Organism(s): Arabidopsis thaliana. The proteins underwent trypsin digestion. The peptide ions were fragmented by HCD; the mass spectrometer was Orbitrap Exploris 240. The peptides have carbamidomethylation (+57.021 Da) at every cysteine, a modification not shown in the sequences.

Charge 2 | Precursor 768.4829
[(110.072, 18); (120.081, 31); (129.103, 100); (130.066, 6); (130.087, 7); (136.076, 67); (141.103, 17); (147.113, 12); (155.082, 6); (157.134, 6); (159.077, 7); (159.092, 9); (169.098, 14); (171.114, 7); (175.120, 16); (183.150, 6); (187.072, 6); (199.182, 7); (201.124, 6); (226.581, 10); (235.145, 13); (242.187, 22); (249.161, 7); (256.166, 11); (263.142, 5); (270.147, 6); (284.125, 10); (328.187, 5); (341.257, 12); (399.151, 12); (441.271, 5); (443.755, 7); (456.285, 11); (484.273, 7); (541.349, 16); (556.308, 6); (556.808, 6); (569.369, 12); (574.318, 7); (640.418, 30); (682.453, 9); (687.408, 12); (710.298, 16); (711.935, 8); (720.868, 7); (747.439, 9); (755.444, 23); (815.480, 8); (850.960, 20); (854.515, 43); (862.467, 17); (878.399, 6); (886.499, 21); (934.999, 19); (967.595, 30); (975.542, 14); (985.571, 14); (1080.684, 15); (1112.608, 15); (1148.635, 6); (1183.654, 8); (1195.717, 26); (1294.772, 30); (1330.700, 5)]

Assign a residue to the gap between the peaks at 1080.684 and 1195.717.
It works out to 115.033, which fits aspartate (D) (residue mass 115.027).

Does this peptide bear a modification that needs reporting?
None to report.

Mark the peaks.
175.120 y(1)
242.187 b(2)
328.187 VDL internal
341.257 b(3)
441.271 VDLI internal
456.285 b(4)
541.349 y(5)
569.369 b(5)
640.418 y(6)
682.453 b(6)
711.935 y(13)++
755.444 y(7)
854.515 y(8)
967.595 y(9)
1080.684 y(10)
1195.717 y(11)
1294.772 y(12)

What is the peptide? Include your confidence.
IKVDLIVDVPVLGR, very high

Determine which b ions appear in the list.
b2, b3, b4, b5 and b6.

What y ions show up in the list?
y1, y5, y6, y7, y8, y9, y10, y11, y12 and y13.

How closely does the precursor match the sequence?
The error is +4.3 ppm relative to the theoretical m/z of 768.4796.